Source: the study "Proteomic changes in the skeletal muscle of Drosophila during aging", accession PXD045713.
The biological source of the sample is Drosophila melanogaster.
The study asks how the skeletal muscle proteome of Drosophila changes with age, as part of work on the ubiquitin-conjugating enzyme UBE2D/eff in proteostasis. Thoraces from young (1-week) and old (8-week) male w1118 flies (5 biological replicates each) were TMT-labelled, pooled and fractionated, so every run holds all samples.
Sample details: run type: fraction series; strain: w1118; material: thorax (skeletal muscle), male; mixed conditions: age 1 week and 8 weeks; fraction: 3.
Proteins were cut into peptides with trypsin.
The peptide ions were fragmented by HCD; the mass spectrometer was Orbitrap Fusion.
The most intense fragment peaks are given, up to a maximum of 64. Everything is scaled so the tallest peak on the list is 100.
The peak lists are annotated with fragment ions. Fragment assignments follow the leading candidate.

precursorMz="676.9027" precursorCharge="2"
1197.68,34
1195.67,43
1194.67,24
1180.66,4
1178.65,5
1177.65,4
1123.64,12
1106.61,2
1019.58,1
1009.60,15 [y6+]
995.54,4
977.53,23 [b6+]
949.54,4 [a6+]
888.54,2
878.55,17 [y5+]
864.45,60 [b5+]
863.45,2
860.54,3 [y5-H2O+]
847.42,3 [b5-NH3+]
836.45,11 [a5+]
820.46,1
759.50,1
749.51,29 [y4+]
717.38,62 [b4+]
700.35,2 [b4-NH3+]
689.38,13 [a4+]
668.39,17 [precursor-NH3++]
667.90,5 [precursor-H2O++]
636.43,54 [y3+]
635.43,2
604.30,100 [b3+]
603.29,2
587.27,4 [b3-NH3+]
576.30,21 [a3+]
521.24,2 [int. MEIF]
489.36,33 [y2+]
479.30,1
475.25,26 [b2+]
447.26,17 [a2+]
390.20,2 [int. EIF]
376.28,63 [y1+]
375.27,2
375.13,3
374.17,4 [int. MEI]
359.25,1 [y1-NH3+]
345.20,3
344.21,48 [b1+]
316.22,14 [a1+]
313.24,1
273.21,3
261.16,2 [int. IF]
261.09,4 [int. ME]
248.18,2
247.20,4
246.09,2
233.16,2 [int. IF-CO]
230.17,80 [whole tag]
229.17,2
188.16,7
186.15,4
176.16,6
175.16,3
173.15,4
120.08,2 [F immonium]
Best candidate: [TMT6plex]-NMEIFIK[TMT6plex]
Confidence: 0.99
Modified residues: a TMT 6/10/11-plex tag on the N-terminus and a TMT 6/10/11-plex tag on K7 | Elemental formula: C57[13C]8H107N11[15N]2O15S | Calculated monoisotopic mass: 1351.7939 Da | Share of listed intensity explained: 80% | Bond coverage: 6 of 6 | Taxon: Drosophila melanogaster